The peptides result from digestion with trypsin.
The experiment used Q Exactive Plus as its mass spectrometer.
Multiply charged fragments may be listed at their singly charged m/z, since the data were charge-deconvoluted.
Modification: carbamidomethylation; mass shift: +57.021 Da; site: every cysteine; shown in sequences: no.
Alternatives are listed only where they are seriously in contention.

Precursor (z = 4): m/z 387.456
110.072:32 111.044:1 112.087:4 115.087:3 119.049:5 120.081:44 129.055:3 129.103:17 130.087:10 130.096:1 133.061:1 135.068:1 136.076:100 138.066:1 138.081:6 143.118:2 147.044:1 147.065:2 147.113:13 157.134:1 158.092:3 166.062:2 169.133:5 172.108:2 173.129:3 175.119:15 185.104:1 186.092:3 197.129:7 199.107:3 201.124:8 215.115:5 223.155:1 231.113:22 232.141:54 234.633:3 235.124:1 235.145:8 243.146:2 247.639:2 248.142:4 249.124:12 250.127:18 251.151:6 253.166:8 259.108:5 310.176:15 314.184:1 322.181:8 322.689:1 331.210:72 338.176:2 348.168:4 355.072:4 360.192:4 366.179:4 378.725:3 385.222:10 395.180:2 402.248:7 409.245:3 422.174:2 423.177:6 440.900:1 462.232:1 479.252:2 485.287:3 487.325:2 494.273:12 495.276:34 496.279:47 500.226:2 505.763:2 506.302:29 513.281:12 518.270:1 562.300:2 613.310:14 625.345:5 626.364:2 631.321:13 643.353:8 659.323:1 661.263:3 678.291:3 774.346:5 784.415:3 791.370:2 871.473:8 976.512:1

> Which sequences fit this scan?
LRDQYDLHPVYK, probability 99%

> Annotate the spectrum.
mz,ion
110.072,Imm-H
112.087,Imm-R-NH3
129.103,y1-H2O
130.087,y1-NH3
136.076,Imm-Y
147.113,y1
248.142,b4-H2O^2
253.166,b2-NH3
310.176,y2
322.181,y5^2
360.192,PVY internal
366.179,DLH internal
378.725,y6^2
385.222,b3
409.245,y3
485.287,a4
495.276,b4-H2O
506.302,y4
513.281,b4
643.353,y5
659.323,b5-NH3
774.346,b6-NH3
791.370,b6
871.473,y7

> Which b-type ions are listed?
b3, b4 and b6.